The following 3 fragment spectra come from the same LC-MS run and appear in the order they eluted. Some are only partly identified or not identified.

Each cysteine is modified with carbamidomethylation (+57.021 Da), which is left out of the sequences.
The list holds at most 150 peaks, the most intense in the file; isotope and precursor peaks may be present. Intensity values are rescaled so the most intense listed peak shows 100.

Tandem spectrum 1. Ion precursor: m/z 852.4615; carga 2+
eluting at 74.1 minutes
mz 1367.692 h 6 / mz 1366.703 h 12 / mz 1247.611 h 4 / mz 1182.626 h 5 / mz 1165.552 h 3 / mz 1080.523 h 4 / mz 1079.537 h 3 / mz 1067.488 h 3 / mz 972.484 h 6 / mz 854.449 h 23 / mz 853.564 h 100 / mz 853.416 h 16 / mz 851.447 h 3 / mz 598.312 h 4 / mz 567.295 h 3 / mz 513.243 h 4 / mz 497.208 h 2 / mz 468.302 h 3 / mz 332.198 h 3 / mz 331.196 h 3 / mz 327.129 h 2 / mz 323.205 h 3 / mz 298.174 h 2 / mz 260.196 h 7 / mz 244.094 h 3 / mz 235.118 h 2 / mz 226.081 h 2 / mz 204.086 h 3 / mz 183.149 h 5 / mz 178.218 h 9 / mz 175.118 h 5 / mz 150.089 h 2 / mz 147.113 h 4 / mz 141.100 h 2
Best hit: unknown

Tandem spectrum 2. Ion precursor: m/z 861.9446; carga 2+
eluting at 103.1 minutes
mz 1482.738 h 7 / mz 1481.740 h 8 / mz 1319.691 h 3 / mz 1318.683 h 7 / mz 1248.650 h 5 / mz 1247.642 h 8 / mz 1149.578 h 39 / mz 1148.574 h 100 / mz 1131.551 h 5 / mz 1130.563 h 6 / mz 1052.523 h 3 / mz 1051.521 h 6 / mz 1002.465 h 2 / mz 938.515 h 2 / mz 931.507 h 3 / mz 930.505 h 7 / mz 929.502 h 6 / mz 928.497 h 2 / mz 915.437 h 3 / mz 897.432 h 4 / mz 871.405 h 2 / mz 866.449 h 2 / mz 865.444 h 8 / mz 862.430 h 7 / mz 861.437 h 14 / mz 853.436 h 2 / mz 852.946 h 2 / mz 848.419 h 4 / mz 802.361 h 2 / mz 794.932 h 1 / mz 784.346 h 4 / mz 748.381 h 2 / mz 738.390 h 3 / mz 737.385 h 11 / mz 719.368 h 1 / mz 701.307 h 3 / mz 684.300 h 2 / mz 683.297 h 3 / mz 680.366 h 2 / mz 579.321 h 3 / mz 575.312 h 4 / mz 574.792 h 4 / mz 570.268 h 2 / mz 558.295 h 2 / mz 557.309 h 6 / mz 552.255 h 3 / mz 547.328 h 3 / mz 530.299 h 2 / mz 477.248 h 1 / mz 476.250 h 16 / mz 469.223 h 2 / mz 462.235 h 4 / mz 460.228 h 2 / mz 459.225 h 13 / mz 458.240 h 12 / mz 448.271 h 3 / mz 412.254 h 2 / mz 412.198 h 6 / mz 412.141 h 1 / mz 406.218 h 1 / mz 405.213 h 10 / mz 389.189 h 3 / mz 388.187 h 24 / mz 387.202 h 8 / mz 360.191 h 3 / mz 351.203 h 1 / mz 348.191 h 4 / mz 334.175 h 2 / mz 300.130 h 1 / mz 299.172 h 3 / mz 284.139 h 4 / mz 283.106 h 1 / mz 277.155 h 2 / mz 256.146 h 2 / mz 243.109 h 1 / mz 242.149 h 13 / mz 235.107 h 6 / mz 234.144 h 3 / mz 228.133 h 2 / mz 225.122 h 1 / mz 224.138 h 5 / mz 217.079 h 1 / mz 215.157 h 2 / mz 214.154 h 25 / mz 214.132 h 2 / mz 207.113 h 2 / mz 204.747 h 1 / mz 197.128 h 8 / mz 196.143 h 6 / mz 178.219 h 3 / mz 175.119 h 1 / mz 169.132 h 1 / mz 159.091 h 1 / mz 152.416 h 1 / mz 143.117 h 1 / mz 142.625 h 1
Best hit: unidentified

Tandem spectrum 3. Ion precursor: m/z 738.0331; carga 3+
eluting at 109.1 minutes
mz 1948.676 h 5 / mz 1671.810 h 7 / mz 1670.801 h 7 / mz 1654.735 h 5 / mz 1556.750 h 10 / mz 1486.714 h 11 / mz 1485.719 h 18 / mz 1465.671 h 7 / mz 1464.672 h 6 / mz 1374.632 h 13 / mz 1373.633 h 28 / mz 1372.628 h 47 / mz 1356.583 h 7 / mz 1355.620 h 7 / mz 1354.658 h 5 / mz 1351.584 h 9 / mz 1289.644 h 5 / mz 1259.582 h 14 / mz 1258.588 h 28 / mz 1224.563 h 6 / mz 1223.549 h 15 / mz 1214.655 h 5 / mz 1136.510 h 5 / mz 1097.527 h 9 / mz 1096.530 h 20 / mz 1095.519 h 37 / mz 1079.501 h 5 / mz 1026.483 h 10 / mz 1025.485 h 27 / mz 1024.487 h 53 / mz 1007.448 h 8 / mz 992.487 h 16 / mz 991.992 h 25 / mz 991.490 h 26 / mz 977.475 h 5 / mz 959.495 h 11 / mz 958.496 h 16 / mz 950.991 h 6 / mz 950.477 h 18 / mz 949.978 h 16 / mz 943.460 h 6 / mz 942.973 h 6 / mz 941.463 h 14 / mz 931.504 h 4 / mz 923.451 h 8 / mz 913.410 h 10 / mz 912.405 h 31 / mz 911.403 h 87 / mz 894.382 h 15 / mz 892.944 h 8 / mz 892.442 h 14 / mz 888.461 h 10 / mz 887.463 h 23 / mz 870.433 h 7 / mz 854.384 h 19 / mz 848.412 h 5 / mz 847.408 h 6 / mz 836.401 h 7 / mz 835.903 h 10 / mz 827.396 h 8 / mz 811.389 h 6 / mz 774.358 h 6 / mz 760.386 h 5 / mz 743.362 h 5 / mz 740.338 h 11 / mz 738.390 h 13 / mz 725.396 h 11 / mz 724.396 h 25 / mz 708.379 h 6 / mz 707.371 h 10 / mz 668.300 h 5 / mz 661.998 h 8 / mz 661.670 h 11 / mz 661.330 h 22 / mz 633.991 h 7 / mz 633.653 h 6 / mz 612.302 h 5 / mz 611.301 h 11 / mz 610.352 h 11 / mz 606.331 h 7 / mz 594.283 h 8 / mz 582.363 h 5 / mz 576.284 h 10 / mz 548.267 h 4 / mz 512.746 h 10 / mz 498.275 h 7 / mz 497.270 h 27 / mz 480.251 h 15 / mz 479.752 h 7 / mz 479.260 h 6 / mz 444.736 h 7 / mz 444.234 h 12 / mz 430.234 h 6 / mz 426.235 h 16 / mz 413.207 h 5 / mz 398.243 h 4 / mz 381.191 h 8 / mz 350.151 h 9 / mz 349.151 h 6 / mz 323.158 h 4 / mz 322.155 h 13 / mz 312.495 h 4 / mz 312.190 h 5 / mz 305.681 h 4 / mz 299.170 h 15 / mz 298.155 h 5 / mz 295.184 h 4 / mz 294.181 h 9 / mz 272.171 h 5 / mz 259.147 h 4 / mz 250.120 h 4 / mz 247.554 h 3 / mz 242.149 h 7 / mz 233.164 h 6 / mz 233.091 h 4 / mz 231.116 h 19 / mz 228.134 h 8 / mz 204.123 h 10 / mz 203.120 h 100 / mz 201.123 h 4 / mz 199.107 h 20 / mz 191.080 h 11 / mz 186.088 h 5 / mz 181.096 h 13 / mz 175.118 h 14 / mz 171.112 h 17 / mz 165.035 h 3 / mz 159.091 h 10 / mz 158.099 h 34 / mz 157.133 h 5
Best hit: no peptide assigned

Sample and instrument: Source organism: Homo sapiens. Sample details: material: retinal pigment epithelium, organelle-enriched fraction; clinical group: early AMD (Minnesota Grading System stage 2). The enzyme used for digestion was trypsin. Analysis was carried out on Orbitrap Fusion Lumos.